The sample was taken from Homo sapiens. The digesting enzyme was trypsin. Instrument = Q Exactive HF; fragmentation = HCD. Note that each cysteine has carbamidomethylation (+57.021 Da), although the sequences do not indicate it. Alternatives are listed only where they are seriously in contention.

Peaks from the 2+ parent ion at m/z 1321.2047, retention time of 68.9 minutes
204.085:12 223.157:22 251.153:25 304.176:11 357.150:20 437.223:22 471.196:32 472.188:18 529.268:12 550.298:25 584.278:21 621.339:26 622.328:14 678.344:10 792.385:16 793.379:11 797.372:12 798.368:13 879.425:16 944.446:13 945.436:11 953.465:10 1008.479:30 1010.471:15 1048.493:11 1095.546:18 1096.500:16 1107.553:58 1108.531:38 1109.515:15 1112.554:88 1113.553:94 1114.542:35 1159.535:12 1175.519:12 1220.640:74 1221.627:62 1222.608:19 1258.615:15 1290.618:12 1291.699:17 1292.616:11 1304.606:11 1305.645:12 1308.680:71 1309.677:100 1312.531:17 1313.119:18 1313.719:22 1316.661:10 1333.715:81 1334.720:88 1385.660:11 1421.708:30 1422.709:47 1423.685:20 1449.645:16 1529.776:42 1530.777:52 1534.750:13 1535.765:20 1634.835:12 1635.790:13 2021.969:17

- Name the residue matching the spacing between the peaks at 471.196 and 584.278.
  Spacing 113.082 -> leucine or isoleucine (L/I), residue mass 113.084.

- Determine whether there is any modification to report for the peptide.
  Nope.

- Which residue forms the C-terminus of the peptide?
  It is histidine (H).

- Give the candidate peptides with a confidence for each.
    HIADLAGNSEVILPVPAFNVINGGSH - almost certain, 99%

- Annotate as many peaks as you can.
  y4 (357.150); y5 (471.196); y6 (584.278); y9 (944.446); y11 (1112.554); y13 (1308.680); b2 (251.153); b4 (437.223); b5 (550.298); b6 (621.339); b7 (678.344); b8 (792.385); b9 (879.425); b10 (1008.479); b11 (1107.553); b12 (1220.640); b13 (1333.715); b3-H2O (304.176); b13-NH3 (1316.661); a2 (223.157); y11 M+1 (1113.553); y13 M+1 (1309.677); b13 M+1 (1334.720)

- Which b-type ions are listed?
  b2, b4, b5, b6, b7, b8, b9, b10, b11, b12 and b13.